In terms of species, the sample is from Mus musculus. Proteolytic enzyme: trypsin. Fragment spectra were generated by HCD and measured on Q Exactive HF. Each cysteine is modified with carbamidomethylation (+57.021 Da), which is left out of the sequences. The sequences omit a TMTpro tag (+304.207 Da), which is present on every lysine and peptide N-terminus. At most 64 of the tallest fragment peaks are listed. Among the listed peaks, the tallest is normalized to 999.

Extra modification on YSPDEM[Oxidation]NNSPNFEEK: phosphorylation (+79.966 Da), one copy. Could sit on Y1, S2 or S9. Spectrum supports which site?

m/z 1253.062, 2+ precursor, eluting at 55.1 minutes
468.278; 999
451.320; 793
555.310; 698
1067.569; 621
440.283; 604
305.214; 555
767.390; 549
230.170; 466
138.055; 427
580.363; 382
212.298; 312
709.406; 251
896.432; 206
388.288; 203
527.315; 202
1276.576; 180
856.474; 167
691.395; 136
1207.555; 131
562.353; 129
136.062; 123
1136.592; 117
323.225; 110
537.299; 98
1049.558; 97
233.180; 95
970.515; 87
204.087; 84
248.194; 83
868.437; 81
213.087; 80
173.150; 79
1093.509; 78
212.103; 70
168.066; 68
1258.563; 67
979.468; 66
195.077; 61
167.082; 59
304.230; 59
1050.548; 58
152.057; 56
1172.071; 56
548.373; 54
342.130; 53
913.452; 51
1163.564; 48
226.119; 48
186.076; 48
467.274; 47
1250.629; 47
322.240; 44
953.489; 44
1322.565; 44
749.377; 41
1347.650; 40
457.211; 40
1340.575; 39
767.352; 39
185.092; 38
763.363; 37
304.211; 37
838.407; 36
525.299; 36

Modification at S9 explains b2 at 555.310, b4 at 767.390 and b5 at 896.432; modification at S2 does not. Evidence: b1 at 468.278, b2 at 555.310 and b4 at 767.390. Fits S9. Does not fit Y1. The location is S9: YSPDEM[Oxidation]NNS[Phospho]PNFEEK.

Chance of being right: 99%
Peak assignments: 167.08 = internal-SP-H2O | 185.09 = internal-SP | 212.10 = internal-PN | 213.09 = internal-PD | 305.21 = whole tag | 342.13 = internal-PDE | 440.28 = a1 | 451.32 = y1 | 468.28 = b1 | 527.32 = a2 | 537.30 = b2-H2O | 555.31 = b2 | 562.35 = y2-H2O | 580.36 = y2 | 691.40 = y3-H2O | 709.41 = y3 | 749.38 = b4-H2O | 767.39 = b4 | 856.47 = y4 | 868.44 = a5 | 896.43 = b5 | 953.49 = y5-NH3 | 970.52 = y5 | 979.47 = b6-CH4SO | 1049.56 = y6-H2O | 1050.55 = y6-NH3 | 1067.57 = y6 | 1093.51 = b7-CH4SO | 1136.59 = y7-H3PO4 | 1207.56 = b8-CH4SO | 1250.63 = y8-H3PO4 | 1340.58 = b9-H3PO4